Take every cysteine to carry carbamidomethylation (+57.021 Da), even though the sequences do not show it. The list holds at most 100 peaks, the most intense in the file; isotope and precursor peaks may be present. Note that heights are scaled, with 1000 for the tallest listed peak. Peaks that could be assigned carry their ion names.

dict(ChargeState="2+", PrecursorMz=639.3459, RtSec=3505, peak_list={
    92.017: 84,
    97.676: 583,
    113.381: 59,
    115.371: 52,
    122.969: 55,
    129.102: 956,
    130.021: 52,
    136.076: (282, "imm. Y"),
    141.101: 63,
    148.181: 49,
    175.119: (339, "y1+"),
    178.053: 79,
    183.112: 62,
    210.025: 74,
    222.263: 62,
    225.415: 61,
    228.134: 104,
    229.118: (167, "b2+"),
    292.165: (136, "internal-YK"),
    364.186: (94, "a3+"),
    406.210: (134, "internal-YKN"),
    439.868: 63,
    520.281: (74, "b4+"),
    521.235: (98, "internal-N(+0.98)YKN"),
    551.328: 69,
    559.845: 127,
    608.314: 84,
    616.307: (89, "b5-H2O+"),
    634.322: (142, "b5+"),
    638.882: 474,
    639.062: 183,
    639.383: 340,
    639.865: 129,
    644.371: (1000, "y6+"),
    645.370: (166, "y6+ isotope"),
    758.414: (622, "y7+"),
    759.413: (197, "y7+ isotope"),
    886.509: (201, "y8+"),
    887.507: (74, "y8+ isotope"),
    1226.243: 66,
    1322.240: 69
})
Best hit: LN(+0.98)YKNPATISR
Probability: 0.95
Calculated monoisotopic mass: 1276.6776 Da; Precursor mass error: -0.2 ppm; Share of listed intensity explained: 49%; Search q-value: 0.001; Order not fixed by the main ion series: L1-N2, P6-S10

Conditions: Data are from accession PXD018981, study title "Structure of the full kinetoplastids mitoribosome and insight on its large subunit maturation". Species in the dataset: Leishmania tarentolae and Trypanosoma cruzi cruzi. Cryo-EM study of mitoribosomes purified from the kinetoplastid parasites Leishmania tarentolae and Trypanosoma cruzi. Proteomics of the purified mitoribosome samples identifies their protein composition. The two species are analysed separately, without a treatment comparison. The proteins were cleaved with trypsin. Spectra from Q Exactive, fragmentation method HCD.